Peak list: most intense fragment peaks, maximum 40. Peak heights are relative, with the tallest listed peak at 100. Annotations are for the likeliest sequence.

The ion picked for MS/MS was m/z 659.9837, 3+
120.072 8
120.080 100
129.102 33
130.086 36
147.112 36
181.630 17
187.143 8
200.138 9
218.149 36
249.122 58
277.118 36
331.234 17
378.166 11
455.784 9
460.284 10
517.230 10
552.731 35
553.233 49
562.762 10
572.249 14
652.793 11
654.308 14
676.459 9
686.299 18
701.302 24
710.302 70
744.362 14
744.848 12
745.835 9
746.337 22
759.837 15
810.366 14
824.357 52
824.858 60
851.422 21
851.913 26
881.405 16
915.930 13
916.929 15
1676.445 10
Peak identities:
147.112: y1
218.149: y2
331.234: y3
460.284: y4
562.762: y10++
744.362: y13++
851.422: y15++
915.930: y16++
277.118: b2
378.166: b3
129.102: y1-H2O
130.086: y1-NH3
200.138: y2-H2O
249.122: a2
654.308: parent-NH3+++
120.080: Imm-F
First choice: FETLSYLPDLSDVELAK, carrying a calcium ion in place of two protons (+37.947 Da) at an undetermined site
Confidence in the match: very likely
Precursor neutral mass: 1976.929 Da

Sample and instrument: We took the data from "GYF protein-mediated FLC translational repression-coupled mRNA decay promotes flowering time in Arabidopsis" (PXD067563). The material is from Arabidopsis thaliana. GFP-Trap immunoprecipitation followed by mass spectrometry was used to identify proteins interacting with the GYF1 protein, which regulates FLC mRNA decay and translation and thereby flowering time in Arabidopsis. One-week-old gyf-1 seedlings complemented with pGYF1-GYF1-GFP were compared with wild-type seedlings lacking the GFP fusion, which served as a background control. Recorded for this sample: material: seedlings; time: 1 week old; genotype: wild type; treatment: GFP-Trap pull-down; extract: GFP-Trap immunoprecipitate, on-bead digest. Proteolytic enzyme: trypsin. Spectra were recorded on Orbitrap Eclipse using HCD fragmentation.